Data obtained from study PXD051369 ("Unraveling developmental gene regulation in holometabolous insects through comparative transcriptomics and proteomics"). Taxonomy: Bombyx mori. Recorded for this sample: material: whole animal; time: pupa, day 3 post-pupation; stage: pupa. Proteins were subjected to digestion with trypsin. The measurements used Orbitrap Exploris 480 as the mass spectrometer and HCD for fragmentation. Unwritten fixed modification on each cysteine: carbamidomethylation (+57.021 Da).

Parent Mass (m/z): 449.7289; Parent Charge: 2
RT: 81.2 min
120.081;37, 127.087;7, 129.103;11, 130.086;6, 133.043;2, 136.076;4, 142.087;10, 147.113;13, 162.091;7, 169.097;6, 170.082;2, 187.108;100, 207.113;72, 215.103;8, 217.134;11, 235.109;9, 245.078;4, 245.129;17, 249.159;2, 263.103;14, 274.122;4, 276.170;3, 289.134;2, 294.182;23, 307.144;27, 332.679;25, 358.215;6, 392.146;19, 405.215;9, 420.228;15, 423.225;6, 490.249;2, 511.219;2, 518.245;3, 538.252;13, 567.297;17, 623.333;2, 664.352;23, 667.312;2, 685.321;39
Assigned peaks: F immonium = 120.081, y1-H2O = 129.103, y1-NH3 = 130.086, C(cam) immonium = 133.043, y1 = 147.113, a2 = 207.113, int(FP-CO) = 217.134, b2 = 235.109, int(FP) = 245.129, int(IC) = 274.122, y2-H2O = 289.134, y2 = 307.144, y5++ = 332.679, int(PFI) = 358.215, y3 = 420.228, int(PFIC) = 518.245, y4 = 567.297, y5 = 664.352
First choice: SFPFICK
Est. probability: 99%
Precursor error: +1.5 ppm
Share of listed intensity explained: 51%
Bonds covered: 5 of 6
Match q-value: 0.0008
Taxon: Bombyx mori
Neutral mass: 897.443 Da